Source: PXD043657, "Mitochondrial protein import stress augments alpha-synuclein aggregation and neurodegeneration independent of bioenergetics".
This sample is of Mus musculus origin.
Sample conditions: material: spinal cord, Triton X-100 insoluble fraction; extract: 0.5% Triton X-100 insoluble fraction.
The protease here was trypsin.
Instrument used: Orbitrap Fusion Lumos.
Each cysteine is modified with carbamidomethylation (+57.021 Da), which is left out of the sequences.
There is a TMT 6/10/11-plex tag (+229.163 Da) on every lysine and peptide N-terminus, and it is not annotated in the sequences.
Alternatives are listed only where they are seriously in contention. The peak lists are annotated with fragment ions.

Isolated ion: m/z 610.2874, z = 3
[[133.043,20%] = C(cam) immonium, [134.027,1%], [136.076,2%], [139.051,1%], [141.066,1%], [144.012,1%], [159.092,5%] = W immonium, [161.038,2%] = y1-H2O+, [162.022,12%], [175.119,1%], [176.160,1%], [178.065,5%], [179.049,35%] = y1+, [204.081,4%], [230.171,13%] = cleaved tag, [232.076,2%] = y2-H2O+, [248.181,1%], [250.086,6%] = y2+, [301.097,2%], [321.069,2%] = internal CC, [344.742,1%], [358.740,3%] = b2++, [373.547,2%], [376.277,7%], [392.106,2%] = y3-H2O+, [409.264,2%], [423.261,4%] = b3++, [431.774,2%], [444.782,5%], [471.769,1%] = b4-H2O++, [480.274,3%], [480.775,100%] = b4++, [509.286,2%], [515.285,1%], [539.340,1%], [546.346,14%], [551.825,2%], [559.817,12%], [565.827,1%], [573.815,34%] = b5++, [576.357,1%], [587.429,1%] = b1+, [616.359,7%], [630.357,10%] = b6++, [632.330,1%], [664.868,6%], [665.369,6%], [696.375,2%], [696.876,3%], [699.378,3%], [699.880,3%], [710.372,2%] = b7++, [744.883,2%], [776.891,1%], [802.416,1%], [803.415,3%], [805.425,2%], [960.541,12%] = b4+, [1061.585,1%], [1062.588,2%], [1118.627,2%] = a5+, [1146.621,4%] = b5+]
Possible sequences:
1. KEEDWICCAC [99%]
Mass error: +2.4 ppm
Bond coverage: 9 of 9
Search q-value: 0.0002
Organism: Mus musculus
Neutral mass: 1827.840 Da
Order taken from the database: none